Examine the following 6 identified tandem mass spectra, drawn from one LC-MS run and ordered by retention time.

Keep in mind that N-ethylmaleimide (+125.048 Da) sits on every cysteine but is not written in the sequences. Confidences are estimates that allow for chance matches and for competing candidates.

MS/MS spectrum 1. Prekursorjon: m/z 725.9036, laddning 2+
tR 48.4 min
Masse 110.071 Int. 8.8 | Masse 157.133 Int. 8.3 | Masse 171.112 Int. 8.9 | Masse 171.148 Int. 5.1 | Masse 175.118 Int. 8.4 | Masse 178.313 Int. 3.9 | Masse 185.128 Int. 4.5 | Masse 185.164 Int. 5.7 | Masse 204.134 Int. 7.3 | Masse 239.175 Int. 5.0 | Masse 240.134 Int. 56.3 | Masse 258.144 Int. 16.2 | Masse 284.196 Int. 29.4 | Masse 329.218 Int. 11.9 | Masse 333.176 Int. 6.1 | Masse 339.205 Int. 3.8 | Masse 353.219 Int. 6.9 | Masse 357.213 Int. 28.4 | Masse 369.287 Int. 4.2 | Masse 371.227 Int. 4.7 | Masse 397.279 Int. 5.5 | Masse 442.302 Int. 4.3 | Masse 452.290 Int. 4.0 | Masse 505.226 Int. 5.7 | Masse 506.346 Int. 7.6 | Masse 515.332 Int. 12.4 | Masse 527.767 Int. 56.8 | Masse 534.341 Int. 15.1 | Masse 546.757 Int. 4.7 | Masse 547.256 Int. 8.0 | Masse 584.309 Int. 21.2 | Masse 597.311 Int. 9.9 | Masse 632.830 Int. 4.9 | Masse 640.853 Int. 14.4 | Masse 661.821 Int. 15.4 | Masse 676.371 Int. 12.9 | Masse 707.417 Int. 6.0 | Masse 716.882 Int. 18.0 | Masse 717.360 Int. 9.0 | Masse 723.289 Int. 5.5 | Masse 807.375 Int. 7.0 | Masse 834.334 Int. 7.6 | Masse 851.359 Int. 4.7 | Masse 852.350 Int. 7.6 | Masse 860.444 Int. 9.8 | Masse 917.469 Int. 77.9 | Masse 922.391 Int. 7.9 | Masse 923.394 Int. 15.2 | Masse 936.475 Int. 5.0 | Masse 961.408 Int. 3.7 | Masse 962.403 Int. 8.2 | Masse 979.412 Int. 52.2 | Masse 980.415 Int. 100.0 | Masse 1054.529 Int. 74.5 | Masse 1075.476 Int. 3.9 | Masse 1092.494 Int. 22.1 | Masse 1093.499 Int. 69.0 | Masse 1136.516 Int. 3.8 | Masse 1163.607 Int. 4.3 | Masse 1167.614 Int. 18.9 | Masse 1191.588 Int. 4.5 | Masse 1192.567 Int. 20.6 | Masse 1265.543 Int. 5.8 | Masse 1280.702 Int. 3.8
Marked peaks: {"y(8)+": 917.469, "y(9)+": 1054.529, "y(9)++": 527.767, "b(3)+": 284.196, "y(10)++": 584.309, "y(10)+": 1167.614, "b(5)+": 534.341, "y(11)++": 640.853, "y(12)++": 676.371, "y(4)+": 515.332, "y(7)+": 860.444, "b(2)+": 171.112, "immonium H": 110.071, "y(1)+": 175.118, "a(5)+": 506.346, "b(4)+": 397.279, "b(9)+": 936.475, "b(11)+": 1163.607, "a(4)+": 369.287, "y(11)+": 1280.702}
Top hit: VAIIHGTEDNLIR
Confidence: 0.99
Matched intensity: 39%

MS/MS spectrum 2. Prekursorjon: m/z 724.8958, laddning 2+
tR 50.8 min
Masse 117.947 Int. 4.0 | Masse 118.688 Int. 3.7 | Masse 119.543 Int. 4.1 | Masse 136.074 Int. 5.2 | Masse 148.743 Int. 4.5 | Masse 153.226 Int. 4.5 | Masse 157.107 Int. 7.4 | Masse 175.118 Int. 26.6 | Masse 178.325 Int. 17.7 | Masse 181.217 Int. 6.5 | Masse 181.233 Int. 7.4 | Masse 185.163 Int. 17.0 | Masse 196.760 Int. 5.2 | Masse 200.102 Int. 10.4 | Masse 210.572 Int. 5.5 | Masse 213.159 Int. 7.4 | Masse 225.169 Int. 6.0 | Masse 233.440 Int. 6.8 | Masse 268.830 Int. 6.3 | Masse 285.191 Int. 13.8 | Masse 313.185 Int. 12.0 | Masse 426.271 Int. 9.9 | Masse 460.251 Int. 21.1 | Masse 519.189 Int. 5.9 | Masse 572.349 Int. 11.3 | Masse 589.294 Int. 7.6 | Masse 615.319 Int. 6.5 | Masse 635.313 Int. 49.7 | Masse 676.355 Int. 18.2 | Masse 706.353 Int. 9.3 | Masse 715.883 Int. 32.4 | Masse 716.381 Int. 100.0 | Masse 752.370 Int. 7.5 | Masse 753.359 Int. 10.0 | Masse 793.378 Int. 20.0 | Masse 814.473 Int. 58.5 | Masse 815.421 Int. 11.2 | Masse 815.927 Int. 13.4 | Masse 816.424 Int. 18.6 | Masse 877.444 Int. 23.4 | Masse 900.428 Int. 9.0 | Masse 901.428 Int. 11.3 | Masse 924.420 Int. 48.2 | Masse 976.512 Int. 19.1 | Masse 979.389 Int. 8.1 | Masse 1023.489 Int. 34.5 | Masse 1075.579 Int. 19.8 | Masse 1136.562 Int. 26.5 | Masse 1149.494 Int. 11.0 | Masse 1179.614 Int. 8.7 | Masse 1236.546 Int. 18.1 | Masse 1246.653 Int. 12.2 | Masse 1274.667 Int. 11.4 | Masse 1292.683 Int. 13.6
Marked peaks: {"p-NH3++": 716.381, "y(7)+": 814.473, "b(5)+": 635.313, "p-H2O++": 715.883, "y(1)+": 175.118, "b(7)+": 877.444, "b(9)+": 1075.579, "b(8)+": 976.512, "y(11)+": 1292.683, "b(11)+": 1274.667, "y(5)+": 572.349, "int(QA)": 200.102, "y(10)+": 1179.614, "y(1)-H2O+": 157.107, "immonium Y": 136.074}
Top hit: RLSYDLEVVQAR
Confidence: 0.99
Matched intensity: 46%

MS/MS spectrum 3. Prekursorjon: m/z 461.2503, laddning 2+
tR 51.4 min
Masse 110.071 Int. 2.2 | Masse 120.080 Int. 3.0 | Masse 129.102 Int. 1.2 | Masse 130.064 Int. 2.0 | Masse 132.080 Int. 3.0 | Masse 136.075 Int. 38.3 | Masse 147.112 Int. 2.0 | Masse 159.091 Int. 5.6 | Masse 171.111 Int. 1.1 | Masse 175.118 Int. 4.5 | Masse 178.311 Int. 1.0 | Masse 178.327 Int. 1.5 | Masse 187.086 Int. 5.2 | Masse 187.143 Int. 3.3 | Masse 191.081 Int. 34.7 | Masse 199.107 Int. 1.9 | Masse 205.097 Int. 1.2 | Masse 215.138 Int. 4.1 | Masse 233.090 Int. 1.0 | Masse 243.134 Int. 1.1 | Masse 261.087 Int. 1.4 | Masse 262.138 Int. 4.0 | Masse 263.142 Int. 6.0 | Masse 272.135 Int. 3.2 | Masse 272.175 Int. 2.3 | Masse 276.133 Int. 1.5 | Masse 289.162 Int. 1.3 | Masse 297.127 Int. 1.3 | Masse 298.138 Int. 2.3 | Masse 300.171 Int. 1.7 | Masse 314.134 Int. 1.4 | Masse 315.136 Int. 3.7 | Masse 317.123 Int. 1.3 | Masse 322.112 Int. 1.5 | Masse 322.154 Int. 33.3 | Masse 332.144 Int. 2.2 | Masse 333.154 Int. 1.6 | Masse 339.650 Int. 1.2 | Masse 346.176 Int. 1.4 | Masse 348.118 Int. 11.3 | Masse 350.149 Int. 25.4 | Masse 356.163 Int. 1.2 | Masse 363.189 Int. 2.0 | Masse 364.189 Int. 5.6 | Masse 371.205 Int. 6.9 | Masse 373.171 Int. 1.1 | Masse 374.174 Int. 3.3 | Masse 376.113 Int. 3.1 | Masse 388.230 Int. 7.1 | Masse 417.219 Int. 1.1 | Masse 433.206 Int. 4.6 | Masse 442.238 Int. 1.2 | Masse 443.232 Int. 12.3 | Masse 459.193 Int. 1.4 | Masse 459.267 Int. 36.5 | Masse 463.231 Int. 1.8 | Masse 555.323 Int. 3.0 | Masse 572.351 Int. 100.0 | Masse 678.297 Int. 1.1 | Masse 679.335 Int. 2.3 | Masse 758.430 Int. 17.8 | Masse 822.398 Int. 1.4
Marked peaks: {"y(5)+": 572.351, "immonium Y": 136.075, "y(4)+": 459.267, "a(2)+": 322.154, "b(2)+": 350.149, "y(6)+": 758.430, "y(3)+": 388.230, "y(3)-NH3+": 371.205, "immonium W": 159.091, "y(1)+": 175.118, "y(2)-NH3+": 272.135, "y(5)-NH3+": 555.323, "int(WL-CO)": 272.175, "b(3)+": 463.231, "int(WL)": 300.171, "y(2)+": 289.162, "y(4)-NH3+": 442.238, "int(AV)": 171.111}
Top hit: YWLAVNR
Confidence: 0.99
Matched intensity: 66%

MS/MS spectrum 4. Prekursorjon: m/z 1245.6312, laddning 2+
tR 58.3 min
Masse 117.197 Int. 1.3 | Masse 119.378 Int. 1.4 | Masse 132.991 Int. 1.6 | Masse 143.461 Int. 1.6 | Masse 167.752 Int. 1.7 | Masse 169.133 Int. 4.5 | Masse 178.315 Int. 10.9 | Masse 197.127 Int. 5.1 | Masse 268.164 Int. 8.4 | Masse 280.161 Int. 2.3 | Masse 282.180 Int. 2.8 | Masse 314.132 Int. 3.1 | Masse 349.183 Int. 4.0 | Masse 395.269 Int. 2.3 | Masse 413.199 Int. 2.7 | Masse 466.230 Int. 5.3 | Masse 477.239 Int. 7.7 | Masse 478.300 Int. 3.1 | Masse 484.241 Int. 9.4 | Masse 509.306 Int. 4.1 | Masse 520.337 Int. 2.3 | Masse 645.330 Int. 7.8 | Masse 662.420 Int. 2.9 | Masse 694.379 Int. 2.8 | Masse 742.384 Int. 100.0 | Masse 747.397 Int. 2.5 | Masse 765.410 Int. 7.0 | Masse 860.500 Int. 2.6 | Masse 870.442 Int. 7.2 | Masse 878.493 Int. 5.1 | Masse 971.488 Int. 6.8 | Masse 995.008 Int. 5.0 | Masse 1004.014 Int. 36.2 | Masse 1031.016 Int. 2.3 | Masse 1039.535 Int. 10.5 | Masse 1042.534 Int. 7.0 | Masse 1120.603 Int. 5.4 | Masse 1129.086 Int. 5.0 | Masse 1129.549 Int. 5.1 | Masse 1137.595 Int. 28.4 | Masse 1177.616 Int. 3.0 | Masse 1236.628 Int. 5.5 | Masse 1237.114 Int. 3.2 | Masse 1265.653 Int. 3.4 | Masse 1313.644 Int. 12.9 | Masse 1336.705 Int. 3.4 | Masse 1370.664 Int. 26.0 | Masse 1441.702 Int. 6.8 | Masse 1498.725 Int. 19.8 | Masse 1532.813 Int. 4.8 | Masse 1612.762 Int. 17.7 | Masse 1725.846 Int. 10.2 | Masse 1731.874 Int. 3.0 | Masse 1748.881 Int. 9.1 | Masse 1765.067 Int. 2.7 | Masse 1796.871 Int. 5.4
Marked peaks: {"y(8)+": 742.384, "y(22)++": 1004.014, "y(25)++": 1137.595, "y(15)+": 1370.664, "y(17)+": 1498.725, "y(18)+": 1612.762, "y(14)+": 1313.644, "y(23)++": 1039.535, "y(19)+": 1725.846, "b(5)+": 484.241, "b(19)+": 1748.881, "int(PVA)": 268.164, "y(7)+": 645.330, "y(5)+": 477.239, "y(9)+": 870.442, "b(8)+": 765.410, "y(11)+": 1042.534, "y(10)+": 971.488, "y(16)+": 1441.702, "p-H2O++": 1236.628, "y(20)+": 1796.871, "b(12)+": 1120.603, "b(5)-H2O+": 466.230, "b(9)+": 878.493, "int(PV)": 197.127, "y(12)+": 1129.549, "y(22)-H2O++": 995.008, "y(25)-NH3++": 1129.086, "int(PV-CO)": 169.133, "int(PLALN)": 509.306, "y(3)+": 349.183, "p-NH3++": 1237.114, "b(3)+": 314.132, "int(PVAPL)": 478.300, "b(13)+": 1177.616, "b(19)-NH3+": 1731.874, "b(7)+": 694.379, "int(APL)": 282.180, "b(4)+": 413.199, "b(8)-H2O+": 747.397, "y(23)-NH3++": 1031.016}
Top hit: SEPVAPLALNGAGPSSATQPPAGASSR
Confidence: 0.99
Matched intensity: 90%

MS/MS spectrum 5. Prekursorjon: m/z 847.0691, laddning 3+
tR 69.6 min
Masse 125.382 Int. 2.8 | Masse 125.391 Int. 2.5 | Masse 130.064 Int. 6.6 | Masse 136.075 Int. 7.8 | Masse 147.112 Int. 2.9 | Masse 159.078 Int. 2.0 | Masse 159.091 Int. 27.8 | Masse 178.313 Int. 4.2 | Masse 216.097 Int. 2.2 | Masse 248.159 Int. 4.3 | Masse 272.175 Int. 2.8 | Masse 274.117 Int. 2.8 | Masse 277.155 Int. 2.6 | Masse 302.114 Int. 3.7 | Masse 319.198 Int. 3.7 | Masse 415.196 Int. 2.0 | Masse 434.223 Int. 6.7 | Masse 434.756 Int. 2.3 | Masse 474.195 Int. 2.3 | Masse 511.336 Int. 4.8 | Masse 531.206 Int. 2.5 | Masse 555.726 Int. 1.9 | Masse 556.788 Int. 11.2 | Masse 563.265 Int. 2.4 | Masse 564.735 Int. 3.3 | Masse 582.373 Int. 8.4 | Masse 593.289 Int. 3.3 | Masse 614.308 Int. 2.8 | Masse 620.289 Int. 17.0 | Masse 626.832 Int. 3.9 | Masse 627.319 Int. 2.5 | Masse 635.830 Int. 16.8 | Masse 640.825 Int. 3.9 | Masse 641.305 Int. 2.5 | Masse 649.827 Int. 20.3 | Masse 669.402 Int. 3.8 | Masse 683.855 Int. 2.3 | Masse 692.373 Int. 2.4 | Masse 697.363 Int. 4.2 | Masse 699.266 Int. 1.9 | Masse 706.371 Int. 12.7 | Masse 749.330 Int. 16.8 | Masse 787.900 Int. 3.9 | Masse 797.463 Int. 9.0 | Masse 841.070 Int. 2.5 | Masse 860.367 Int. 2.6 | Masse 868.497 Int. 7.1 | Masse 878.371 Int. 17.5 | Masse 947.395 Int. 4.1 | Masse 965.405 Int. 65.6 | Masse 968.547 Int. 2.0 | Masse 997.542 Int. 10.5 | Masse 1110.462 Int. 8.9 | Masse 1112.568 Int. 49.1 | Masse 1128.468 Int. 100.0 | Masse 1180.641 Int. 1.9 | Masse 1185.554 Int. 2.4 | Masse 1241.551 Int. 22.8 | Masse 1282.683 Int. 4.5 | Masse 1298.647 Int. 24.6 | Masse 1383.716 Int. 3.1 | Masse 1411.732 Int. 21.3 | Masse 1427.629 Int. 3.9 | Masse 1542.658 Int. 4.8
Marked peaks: {"y(10)+": 1128.468, "y(9)+": 965.405, "b(10)+": 1112.568, "immonium W": 159.091, "b(11)+": 1298.647, "y(11)+": 1241.551, "b(12)+": 1411.732, "b(11)++": 649.827, "y(8)+": 878.371, "y(6)+": 620.289, "y(7)+": 749.330, "b(12)++": 706.371, "b(10)++": 556.788, "b(9)+": 997.542, "b(7)+": 797.463, "y(10)-H2O+": 1110.462, "b(5)+": 582.373, "immonium Y": 136.075, "b(8)+": 868.497, "y(4)+": 434.223, "y(13)+": 1542.658, "b(4)+": 511.336, "y(2)+": 248.159, "b(12)-H2O++": 697.363, "y(9)-H2O+": 947.395, "y(12)+": 1427.629, "b(13)++": 787.900, "b(11)-H2O++": 640.825, "b(6)+": 669.402, "y(3)+": 319.198, "int(DW)": 302.114, "y(10)++": 564.735, "y(1)+": 147.112, "int(DW-CO)": 274.117, "int(LY)": 277.155, "y(8)-H2O+": 860.367, "p-H2O+++": 841.070, "y(5)+": 563.265, "b(8)++": 434.756, "int(SQ)": 216.097, "int(AS)": 159.078, "int(DWL)": 415.196, "y(10)-H2O++": 555.726}
Top hit: LRQLASQAEDWLYSEEGEDATK
Confidence: 0.99
Matched intensity: 88%

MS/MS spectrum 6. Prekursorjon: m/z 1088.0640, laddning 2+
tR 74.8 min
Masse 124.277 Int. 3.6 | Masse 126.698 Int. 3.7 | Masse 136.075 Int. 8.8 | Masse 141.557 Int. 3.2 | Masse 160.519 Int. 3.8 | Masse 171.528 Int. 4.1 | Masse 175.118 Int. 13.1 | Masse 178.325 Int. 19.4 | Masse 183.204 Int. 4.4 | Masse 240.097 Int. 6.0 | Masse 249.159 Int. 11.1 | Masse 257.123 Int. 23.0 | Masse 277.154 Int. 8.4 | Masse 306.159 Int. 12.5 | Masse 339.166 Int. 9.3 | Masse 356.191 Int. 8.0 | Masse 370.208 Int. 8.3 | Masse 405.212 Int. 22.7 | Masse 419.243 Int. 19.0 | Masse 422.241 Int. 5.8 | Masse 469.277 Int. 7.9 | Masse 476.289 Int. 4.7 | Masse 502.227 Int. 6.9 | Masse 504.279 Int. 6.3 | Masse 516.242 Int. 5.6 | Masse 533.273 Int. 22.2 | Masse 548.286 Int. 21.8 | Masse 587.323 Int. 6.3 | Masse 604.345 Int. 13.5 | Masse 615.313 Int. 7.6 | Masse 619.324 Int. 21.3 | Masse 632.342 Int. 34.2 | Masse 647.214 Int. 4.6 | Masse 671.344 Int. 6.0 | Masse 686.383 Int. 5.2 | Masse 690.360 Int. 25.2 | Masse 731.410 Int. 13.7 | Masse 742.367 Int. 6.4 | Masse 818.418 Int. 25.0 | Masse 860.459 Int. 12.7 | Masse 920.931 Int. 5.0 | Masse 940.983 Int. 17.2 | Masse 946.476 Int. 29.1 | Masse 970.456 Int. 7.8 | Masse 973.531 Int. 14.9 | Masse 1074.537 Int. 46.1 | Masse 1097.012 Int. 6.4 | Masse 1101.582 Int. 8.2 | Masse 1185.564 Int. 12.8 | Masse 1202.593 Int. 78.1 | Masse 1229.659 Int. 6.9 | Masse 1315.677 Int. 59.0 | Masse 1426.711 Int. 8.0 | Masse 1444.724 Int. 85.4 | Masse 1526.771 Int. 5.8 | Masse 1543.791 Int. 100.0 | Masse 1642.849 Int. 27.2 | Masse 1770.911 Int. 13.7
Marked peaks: {"y(13)+": 1543.791, "y(12)+": 1444.724, "y(10)+": 1202.593, "y(11)+": 1315.677, "y(9)+": 1074.537, "b(5)+": 632.342, "y(8)+": 946.476, "y(14)+": 1642.849, "y(6)+": 690.360, "y(7)+": 818.418, "int(QQ)": 257.123, "b(3)+": 405.212, "b(4)+": 533.273, "y(4)+": 548.286, "y(5)+": 619.324, "y(3)+": 419.243, "y(16)-H2O++": 940.983, "b(8)+": 973.531, "y(15)+": 1770.911, "b(6)+": 731.410, "a(5)+": 604.345, "y(1)+": 175.118, "y(10)-NH3+": 1185.564, "b(7)+": 860.459, "y(2)+": 306.159, "a(2)+": 249.159, "immonium Y": 136.075, "b(2)+": 277.154, "int(LQQ)": 370.208, "b(9)+": 1101.582, "int(QQV)": 356.191, "y(12)-H2O+": 1426.711, "int(LQQV)": 469.277, "b(5)-NH3+": 615.313, "b(10)+": 1229.659, "y(13)-NH3+": 1526.771, "b(4)-NH3+": 516.242}
Top hit: YLQQVVELQQQQAAELMR
Confidence: 0.99
Matched intensity: 87%

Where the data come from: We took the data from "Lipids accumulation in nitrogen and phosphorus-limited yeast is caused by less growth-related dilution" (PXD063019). Species in the dataset: Yarrowia lipolytica and Rhodotorula toruloides. Cryomilled cells lysed in SDS, reduced, NEM-alkylated, methanol-chloroform precipitated, UPS2 spiked, LysC/trypsin digested, medium-pH reverse-phase fractionated into 24 fractions; label-free DDA on nLC-1200 with Orbitrap Fusion Lumos, 90-min gradient. Conditions of this sample: strain: IFO0880; material: cells; method: label-free data-dependent acquisition, Orbitrap Fusion Lumos. Digestion enzyme: trypsin. How were the ions fragmented? By HCD.